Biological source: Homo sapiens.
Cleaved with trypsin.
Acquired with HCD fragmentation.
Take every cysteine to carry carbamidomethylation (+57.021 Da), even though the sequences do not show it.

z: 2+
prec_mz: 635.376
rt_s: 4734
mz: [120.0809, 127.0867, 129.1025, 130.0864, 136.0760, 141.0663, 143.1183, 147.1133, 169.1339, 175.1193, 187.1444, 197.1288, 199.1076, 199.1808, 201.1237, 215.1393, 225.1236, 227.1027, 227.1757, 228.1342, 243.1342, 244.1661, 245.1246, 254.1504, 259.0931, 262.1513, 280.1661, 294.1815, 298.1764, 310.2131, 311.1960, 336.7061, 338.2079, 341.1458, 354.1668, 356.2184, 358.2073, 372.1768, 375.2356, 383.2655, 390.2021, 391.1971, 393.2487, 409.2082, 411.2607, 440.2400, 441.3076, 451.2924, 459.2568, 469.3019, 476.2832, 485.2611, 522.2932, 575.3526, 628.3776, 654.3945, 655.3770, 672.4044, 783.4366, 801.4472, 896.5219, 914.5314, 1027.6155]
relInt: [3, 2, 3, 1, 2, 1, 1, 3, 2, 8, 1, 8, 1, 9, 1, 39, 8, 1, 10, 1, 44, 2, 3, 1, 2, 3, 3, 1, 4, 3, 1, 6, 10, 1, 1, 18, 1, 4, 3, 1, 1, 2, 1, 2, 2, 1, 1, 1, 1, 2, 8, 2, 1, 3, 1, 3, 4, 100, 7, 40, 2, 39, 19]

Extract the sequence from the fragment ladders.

Precursor m/z = 635.376, charge = 2+, neutral mass = 1268.737 Da.

With water plus a proton (19.018) as the starting point, the y ladder from the C-terminus reads:
y1 175.1193: +156.1015 = R
y2 262.1513: +87.0320 = S
y3 375.2356: +113.0843 = L/I
y4 476.2832: +101.0476 = T
y5 575.3526: +99.0694 = V
y6 672.4044: +97.0518 = P
y7 801.4472: +129.0428 = maybe E
y8 914.5314: +113.0842 = L/I
y9 1027.6155: +113.0841 = L/I
Delta mass, final y ion to intact peptide (MH+): 242.13 = a gap that fits E + L/I, or K + N (order open)

The b-ion series, read from the N-terminus, with a start of 1.007 (one proton):
b2 243.1342: +242.1269 = a gap that fits E + L/I, or K + N (order open)
b3 356.2184: +113.0842 = L/I
b4 469.3019: +113.0835 = L/I

Combined: (242.1269 Da)LL(129.0428 Da)PVTLSR. These steps give only the mass of each gap. L is written for L/I.

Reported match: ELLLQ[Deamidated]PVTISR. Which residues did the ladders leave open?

242.1269: EL, 242.127 by calculation
129.0428: Q[Deamidated], 129.043 by calculation
Total: 1268.734 Da calculated, 1268.737 Da from the precursor.

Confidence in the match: high, 99%
Peak identities: 169.13 int(PV-CO) | 175.12 y1+ | 197.13 int(PV) | 199.11 int(Q[Deamidated]P-CO) | 199.18 int(LL-CO) | 201.12 int(VT) | 215.14 a2+ | 225.12 b2-H2O+ | 227.10 int(Q[Deamidated]P) | 227.18 int(LL) | 243.13 b2+ | 245.12 y2-NH3+ | 262.15 y2+ | 280.17 int(PVT-H2O) | 298.18 int(PVT) | 336.71 y6++ | 338.21 b3-H2O+ | 356.22 b3+ | 358.21 y3-NH3+ | 375.24 y3+ | 411.26 int(PVTI) | 441.31 a4+ | 451.29 b4-H2O+ | 459.26 y4-NH3+ | 469.30 b4+ | 476.28 y4+ | 575.35 y5+ | 654.39 y6-H2O+ | 655.38 y6-NH3+ | 672.40 y6+ | 783.44 y7-H2O+ | 801.45 y7+ | 896.52 y8-H2O+ | 914.53 y8+ | 1027.62 y9+